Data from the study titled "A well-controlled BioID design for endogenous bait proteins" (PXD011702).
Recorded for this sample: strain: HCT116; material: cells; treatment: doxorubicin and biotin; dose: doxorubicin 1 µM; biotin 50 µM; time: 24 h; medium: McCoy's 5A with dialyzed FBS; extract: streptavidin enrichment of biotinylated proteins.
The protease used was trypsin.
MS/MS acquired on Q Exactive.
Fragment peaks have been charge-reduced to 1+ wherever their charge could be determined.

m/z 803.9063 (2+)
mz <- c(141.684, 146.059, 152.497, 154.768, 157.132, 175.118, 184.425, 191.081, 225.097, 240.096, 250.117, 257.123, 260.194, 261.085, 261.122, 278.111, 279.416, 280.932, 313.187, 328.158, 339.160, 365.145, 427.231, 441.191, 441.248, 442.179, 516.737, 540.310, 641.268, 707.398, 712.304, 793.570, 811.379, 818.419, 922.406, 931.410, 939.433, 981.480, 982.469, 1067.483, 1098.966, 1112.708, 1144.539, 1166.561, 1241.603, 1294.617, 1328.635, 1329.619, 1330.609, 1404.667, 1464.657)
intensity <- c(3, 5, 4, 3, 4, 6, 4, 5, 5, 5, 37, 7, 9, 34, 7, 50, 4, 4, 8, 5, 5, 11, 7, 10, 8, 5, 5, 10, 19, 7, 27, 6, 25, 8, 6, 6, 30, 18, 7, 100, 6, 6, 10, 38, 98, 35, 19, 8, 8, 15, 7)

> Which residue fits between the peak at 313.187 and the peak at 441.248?
That is a gap of 128.061, so it matches glutamine (Q) (residue mass 128.059).

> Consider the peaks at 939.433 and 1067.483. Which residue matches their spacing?
Here the gap is 128.050, a match for glutamine (Q) with its residue mass of 128.059.

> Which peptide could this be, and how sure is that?
LAQQVQQVAAEYCR
Estimated probability: 99%

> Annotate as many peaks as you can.
175.12 is y1 | 441.19 is y3 | 641.27 is y5 | 712.30 is y6 | 811.38 is y7 | 939.43 is y8 | 1067.48 is y9 | 1166.56 is y10 | 1294.62 is y11 | 313.19 is b3 | 441.25 is b4 | 540.31 is b5 | 922.41 is y8-NH3 | 1404.67 is y12-H2O | 157.13 is a2 | 257.12 is QQ internal | 328.16 is AQQ internal | 427.23 is AQQV internal

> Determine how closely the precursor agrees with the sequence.
theoretical_mz=803.9039; error=+2.9 ppm.

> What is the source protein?
Probable ATP-dependent RNA helicase DDX5 (DDX5, P17844), residues 179 to 192.

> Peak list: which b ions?
b3, b4 and b5.

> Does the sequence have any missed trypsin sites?
No site was missed.